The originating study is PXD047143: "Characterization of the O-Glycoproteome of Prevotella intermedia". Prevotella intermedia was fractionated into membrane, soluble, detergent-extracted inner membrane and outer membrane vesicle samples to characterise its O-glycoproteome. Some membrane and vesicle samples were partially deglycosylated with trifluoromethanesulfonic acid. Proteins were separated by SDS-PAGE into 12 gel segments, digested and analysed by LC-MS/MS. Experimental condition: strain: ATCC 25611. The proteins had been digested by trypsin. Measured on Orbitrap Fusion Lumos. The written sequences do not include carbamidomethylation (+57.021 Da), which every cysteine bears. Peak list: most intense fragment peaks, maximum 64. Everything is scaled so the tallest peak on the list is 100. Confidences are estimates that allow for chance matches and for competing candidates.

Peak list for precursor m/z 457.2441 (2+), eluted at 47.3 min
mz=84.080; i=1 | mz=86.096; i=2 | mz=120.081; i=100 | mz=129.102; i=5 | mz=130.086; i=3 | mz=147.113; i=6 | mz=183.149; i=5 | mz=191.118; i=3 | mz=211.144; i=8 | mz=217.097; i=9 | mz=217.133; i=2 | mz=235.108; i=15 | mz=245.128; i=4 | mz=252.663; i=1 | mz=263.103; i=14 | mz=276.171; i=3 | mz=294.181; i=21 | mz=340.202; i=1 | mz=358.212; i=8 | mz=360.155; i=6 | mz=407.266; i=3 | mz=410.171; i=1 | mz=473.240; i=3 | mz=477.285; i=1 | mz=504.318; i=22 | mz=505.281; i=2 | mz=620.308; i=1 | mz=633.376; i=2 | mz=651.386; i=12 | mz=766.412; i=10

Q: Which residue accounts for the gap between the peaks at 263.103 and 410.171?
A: It works out to 147.068, which fits phenylalanine (F) (residue mass 147.068).

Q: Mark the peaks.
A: y1+ +K 147.11, y2+ +F 294.18, y3+ +I 407.27, y4+ +P 504.32, y4++ 252.66, y5+ +F 651.39, y6+ +D 766.41, b2+ +FD 263.10, b3+ +F 410.17, b5+ +PI 620.31, y1-H2O+ 129.10, y1-NH3+ 130.09, y2-H2O+ 276.17, a2+ 235.11, int(PI-CO) 183.15, int(PI) 211.14, int(FP-CO) 217.13, int(FP) 245.13, int(FPI) 358.21, int(DFP) 360.16, int(DFPI) 473.24, int(FPIF) 505.28, immonium K-NH3 84.08, immonium L/I 86.10, immonium F 120.08

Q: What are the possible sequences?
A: FDFPIFK
How sure: 99%